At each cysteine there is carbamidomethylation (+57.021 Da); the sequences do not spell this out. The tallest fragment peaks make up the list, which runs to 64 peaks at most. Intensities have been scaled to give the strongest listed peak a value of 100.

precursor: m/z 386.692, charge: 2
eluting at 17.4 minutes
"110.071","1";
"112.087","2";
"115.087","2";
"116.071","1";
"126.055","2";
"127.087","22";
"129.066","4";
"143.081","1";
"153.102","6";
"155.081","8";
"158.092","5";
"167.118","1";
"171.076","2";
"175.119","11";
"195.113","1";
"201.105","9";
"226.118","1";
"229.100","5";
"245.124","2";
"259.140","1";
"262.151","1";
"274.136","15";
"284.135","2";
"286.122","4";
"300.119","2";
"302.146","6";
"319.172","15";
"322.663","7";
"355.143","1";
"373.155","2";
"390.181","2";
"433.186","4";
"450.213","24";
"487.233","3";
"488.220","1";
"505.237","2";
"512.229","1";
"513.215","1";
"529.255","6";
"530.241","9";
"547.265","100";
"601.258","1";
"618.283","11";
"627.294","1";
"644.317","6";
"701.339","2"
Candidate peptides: {"AGPPMGSR": "very strong, 99%"}
Modified residues: none
Calculated monoisotopic mass: 771.3698 Da
Intensity explained: 86%
Cleavages seen: 7 of 7
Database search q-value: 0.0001
Precursor neutral mass: 771.369 Da
Residues the ladder does not order: none
Fragment matches: 547.265: y5; 450.213: y4; 127.087: GP-CO internal; 319.172: y3; 274.136: y5(2+); 175.119: y1; 201.105: PM-CO internal; 530.241: y5-NH3; 155.081: GP internal; 322.663: y6(2+); 529.255: y5-H2O; 644.317: y6; 302.146: y3-NH3; 158.092: y1-NH3; 229.100: PM internal; 129.066: b2; 433.186: y4-NH3; 286.122: PMG internal; 112.087: imm. R-NH3; 373.155: PMGS internal; 245.124: y2-NH3; 701.339: y7; 226.118: b3; 262.151: y2; 195.113: PP internal; 627.294: y6-NH3; 167.118: PP-CO internal

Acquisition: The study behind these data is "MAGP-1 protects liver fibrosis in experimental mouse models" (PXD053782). Derived from Mus musculus. The protein sample was treated with trypsin for digestion. For these measurements the instrument was LTQ Orbitrap Elite and fragmentation was done by HCD.